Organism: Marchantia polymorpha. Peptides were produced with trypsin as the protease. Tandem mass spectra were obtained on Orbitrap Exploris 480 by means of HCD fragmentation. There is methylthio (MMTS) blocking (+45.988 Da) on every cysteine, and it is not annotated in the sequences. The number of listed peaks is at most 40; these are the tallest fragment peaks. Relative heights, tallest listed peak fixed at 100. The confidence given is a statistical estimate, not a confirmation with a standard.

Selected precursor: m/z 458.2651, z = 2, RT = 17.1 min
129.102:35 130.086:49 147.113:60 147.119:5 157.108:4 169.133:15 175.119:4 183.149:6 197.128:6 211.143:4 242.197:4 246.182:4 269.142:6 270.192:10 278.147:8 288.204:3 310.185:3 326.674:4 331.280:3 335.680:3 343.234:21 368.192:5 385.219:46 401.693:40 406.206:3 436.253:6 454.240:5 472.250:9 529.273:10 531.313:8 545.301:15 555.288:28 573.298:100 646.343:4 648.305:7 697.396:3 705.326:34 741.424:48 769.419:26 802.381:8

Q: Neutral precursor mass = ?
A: Mass (neutral) 914.516 Da, computed as (m/z − 1.00728) × 2.

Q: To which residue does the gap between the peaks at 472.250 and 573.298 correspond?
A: Here the gap is 101.048, a match for threonine (T) with its residue mass of 101.048.

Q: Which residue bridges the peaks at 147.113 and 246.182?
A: Between the peaks lies a gap of 99.069, matching valine (V), for which the residue mass is 99.068.

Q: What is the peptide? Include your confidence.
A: {"RIN[Deamidated]STPVK": 0.99}

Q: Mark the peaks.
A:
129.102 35 y1-H2O
130.086 49 y1-NH3
147.113 60 y1
147.119 5 ?
157.108 4 ?
169.133 15 int PV-CO
175.119 4 ?
183.149 6 ?
197.128 6 int PV
211.143 4 ?
242.197 4 a2
246.182 4 y2
269.142 6 ?
270.192 10 b2
278.147 8 b5-H2O^2+
288.204 3 ?
310.185 3 ?
326.674 4 b6-H2O^2+
331.280 3 ?
335.680 3 b6^2+
343.234 21 y3
368.192 5 b3-NH3
385.219 46 b3
401.693 40 ?
406.206 3 ?
436.253 6 ?
454.240 5 b4-H2O
472.250 9 b4
529.273 10 ?
531.313 8 y5
545.301 15 a5
555.288 28 b5-H2O
573.298 100 b5
646.343 4 y6
648.305 7 ?
697.396 3 ?
705.326 34 ?
741.424 48 a7
769.419 26 b7
802.381 8 ?

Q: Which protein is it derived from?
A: C2H2-type domain-containing protein (AXG93_2294s1380, A0A176WEI8), residues 382 to 389.